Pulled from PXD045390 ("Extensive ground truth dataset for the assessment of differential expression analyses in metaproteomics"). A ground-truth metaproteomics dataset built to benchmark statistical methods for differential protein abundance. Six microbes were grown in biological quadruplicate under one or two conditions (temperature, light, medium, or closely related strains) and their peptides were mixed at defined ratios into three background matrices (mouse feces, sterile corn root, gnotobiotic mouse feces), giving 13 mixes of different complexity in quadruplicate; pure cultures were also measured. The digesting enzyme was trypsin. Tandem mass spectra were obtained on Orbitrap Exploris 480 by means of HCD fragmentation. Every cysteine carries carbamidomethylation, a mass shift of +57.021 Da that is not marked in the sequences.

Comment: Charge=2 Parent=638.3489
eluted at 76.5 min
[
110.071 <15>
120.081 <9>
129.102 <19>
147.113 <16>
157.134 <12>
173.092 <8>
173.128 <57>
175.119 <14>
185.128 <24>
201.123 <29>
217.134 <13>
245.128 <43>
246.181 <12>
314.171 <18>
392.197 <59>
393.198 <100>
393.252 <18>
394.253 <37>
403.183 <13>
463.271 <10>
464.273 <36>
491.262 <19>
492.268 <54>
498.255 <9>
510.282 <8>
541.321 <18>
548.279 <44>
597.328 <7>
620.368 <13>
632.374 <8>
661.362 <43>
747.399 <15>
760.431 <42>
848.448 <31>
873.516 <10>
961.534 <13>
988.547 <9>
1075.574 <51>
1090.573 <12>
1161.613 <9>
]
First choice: TVSDIVLGASSAR (prob. 0.50); or TVSDLVLGASSAR (prob. 0.50)
I/L variants: identical fragment masses.
Neutral mass: 1274.683 Da
Matched peaks (top candidate): a2 = 173.128, y1 = 175.119, b2 = 201.123, b4 = 403.183, y5 = 491.262, b5-H2O = 498.255, y6 = 548.279, b6-H2O = 597.328, y7 = 661.362, y8 = 760.431, y9 = 873.516, y10 = 988.547, y11 = 1075.574